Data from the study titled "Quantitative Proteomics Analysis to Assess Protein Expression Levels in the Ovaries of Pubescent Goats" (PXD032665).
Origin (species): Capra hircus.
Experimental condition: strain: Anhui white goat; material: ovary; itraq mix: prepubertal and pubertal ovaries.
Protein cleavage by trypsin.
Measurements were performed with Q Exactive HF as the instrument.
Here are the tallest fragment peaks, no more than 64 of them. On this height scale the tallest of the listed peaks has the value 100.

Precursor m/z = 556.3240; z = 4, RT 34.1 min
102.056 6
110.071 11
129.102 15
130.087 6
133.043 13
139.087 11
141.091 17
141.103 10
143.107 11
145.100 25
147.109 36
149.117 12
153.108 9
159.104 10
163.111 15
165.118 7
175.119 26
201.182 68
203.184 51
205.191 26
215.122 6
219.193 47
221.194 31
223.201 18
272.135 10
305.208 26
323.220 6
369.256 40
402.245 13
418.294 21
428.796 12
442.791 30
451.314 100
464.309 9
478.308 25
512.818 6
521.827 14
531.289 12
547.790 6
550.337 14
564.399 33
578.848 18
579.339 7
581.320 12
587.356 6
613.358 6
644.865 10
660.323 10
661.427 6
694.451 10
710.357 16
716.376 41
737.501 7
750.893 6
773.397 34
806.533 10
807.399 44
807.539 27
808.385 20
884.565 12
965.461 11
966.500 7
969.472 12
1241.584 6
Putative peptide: (itraq8)-K(itraq8)FASGGC(cam)DNLIK(itraq8)
Probability: 99%
Mods: an iTRAQ 8-plex tag on the N-terminus, an iTRAQ 8-plex tag on K1, carbamidomethylation on C7 and an iTRAQ 8-plex tag on K12
Chemical formula: C77[13C]21H164N25[15N]3O27S
Theoretical neutral mass: 2221.2657 Da
Precursor mass error: +0.5 ppm
Matched intensity: 34%
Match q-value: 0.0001
Measured neutral mass: 2221.267 Da
Annotated peaks: y1 = 451.314, y2 = 564.399, b1 = 737.501, b1 2+ = 369.256, b2 = 884.565, b2 2+ = 442.791, b3 2+ = 478.308, b4 2+ = 521.827, b5 2+ = 550.337, b6 2+ = 578.848, b8 2+ = 716.376, b9 2+ = 773.397, b4-H2O 2+ = 512.818, C(cam) immonium = 133.043, cleaved tag = 305.208